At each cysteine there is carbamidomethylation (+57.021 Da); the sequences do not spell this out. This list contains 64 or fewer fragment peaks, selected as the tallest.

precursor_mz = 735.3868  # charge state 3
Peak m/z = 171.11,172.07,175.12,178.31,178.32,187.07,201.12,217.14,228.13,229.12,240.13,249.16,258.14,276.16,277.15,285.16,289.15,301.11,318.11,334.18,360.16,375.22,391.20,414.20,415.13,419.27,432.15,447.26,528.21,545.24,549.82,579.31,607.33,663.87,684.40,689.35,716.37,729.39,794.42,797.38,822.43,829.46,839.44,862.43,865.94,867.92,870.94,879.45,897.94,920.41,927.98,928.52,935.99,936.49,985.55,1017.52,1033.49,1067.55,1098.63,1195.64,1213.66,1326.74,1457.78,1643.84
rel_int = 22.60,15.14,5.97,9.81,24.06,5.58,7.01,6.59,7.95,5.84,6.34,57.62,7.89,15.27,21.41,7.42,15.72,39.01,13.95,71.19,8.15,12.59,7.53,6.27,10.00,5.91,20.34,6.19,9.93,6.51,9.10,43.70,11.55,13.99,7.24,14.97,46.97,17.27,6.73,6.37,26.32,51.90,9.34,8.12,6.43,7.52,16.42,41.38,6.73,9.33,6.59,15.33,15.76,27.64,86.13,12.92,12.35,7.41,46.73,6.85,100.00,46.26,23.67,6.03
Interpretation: GIYLNGEMIDLGVLHGFVEK
Estimated confidence: firm
Mods: none | Molecular formula: C101H158N24O29S | Theoretical neutral mass: 2203.1347 Da | Error: +1.7 ppm | Bond coverage: 15 of 19 | Residues the ladder does not order: G1-I2, G6-E7, G16-F17, E19-K20
Peaks accounted for: 171.11 -> b2; 172.07 -> int NG; 187.07 -> int GE; 201.12 -> int ID-CO; 228.13 -> int LN; 229.12 -> int ID; 249.16 -> int IY-CO; 258.14 -> y2-H2O; 276.16 -> y2; 277.15 -> int IY; 285.16 -> int LNG; 301.11 -> int NGE; 318.11 -> int GEM; 334.18 -> b3; 360.16 -> int MID; 375.22 -> y3; 391.20 -> int YLN; 414.20 -> int LNGE; 419.27 -> a4; 432.15 -> int NGEM; 447.26 -> b4; 549.82 -> y10^2; 579.31 -> y5; 607.33 -> y11^2; 663.87 -> y12^2; 716.37 -> y6; 729.39 -> y13^2; 822.43 -> y15^2; 829.46 -> y7; 870.94 -> y16-NH3^2; 879.45 -> y16^2; 928.52 -> y8; 935.99 -> y17^2; 936.49 -> y17^2 iso1; 985.55 -> y9; 1017.52 -> y18^2; 1098.63 -> y10; 1195.64 -> y11-H2O; 1213.66 -> y11; 1326.74 -> y12; 1457.78 -> y13; 1643.84 -> y15

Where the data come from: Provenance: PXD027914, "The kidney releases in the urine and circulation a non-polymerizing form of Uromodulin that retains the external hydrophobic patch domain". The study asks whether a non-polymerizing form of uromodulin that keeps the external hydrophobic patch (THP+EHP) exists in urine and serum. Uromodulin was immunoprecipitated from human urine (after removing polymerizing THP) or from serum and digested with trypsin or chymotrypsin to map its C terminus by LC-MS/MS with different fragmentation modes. Recorded for this sample: organism: Homo sapiens; method: Orbitrap Fusion Lumos, trypsin digest, EThcD. Cleavage enzyme: trypsin. Fragmentation: HCD.